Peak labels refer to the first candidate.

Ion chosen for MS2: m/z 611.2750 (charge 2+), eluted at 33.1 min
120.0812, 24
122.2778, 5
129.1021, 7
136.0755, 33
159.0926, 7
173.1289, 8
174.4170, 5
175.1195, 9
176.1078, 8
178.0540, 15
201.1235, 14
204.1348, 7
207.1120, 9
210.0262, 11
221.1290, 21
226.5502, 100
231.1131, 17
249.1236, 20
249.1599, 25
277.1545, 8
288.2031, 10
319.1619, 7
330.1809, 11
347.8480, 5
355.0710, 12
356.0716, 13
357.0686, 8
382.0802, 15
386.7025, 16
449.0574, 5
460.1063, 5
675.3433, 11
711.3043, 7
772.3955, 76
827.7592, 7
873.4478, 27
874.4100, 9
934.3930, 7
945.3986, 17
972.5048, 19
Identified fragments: 204.1348 y2 +GK | 319.1619 y3 +D | 945.3986 y8 | 277.1545 b2 +IY | 129.1021 y1-H2O | 330.1809 b3-H2O | 249.1599 a2 | 136.0755 imm. Y
Proposed peptide: IYAYNYDDGK
Confidence in the match: 90%
Runners-up: none found
Mods: none | Molecular formula: C56H76N12O19 | Theoretical neutral mass: 1220.5350 Da | Mass error: +0.4 ppm | Bonds covered: 3 of 9 | From protein: SMP-30/Gluconolactonase/LRE-like region domain-containing protein (FOMPIDRAFT_50998, S8EFR9) | Protein positions: 184-193 | Neutral mass: 1220.535 Da

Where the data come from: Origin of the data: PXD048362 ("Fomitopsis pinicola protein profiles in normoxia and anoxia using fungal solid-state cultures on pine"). Sample from Fomitopsis pinicola. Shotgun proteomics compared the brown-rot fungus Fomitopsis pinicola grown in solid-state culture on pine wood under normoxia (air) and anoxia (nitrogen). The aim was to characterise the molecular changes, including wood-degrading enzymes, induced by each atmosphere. Proteolysis: trypsin. Spectra from Orbitrap Exploris 480.